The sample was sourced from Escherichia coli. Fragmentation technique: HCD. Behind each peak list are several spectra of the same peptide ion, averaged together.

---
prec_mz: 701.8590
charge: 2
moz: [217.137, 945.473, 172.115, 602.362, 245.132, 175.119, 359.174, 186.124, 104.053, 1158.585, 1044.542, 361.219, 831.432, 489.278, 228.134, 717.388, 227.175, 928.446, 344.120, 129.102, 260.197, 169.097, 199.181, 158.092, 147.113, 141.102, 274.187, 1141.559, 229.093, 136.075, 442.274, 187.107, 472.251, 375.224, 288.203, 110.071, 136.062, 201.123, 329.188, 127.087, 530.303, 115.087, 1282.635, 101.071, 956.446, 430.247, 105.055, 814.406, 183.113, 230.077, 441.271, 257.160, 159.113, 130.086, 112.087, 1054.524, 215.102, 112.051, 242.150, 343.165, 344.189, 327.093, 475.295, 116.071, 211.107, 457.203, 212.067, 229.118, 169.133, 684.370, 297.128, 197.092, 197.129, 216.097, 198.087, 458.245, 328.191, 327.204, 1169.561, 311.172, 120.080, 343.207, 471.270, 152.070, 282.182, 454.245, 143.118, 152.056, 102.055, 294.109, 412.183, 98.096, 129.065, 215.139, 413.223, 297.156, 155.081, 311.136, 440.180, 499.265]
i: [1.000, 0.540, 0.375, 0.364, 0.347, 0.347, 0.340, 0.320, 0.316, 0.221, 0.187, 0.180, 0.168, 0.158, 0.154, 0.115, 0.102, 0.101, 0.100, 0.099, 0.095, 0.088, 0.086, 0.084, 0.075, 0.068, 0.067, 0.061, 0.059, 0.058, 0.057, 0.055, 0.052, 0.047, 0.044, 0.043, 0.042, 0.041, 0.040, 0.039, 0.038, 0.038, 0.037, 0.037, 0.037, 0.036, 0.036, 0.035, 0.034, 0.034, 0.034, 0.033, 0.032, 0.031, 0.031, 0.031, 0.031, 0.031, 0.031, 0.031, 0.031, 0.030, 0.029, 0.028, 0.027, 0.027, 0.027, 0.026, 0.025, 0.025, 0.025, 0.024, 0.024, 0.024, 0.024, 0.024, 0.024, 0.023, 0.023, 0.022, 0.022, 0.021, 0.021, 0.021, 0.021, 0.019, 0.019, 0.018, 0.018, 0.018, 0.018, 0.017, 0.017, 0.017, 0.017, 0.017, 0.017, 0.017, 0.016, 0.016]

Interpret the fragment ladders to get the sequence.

Charge 2+ and m/z 701.8590 put the neutral mass of the precursor at 1401.703 Da.

y series | from C-terminus | start H2O + H+ (19.018):
y1 175.119: +156.101 = R
y2 274.187: +99.068 = V
y3 361.219: +87.032 = S
y4 489.278: +128.059 = Q
y5 602.362: +113.084 = L/I
y6 717.388: +115.026 = D
y7 831.432: +114.044 = N
y8 945.473: +114.041 = N
y9 1044.542: +99.069 = V
y10 1158.585: +114.043 = N
The whole peptide (MH+) lies 244.13 above the last y ion, matching a gap consistent with F + P, or L/I + M

b ladder, read from the N-terminal end, beginning with a proton (1.007):
b2 245.132: +244.125 = a gap consistent with F + P, or L/I + M
b3 359.174: +114.042 = N
b4 458.245: +99.071 = V

Partial sequence: {244.125}NVNNDLQSVR. Mass does not tell L from I, so L stands for either.

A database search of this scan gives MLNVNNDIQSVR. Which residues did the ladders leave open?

The gap of 244.125 is ML, calculated 244.125.
Its calculated mass is 1401.703 Da, and the precursor gives 1401.703.

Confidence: 0.99
Fragment assignments: 101.07 imm Q | 104.05 imm M | 105.06 imm M 13C | 112.09 imm R-NH3 | 158.09 y1-NH3 | 159.11 SV-CO internal | 169.10 SV-H2O internal | 175.12 y1 | 187.11 SV internal | 198.09 QS-H2O internal | 201.12 DI-CO internal | 216.10 QS internal | 217.14 a2 | 228.13 LN internal | 229.09 NN internal | 229.12 DI internal | 230.08 ND internal | 242.15 IQ internal | 245.13 b2 | 257.16 y2-NH3 | 274.19 y2 | 327.20 LNV internal | 343.17 NDI internal | 343.21 y3-H2O | 344.12 NND internal | 344.19 y3-NH3 | 359.17 b3 | 361.22 y3 | 430.25 a4 | 457.20 NNDI internal | 458.25 b4 | 471.27 y4-H2O | 472.25 y4-NH3 | 489.28 y4 | 602.36 y5 | 717.39 y6 | 814.41 y7-NH3 | 831.43 y7 | 928.45 y8-NH3 | 945.47 y8 | 1044.54 y9 | 1141.56 y10-NH3 | 1158.59 y10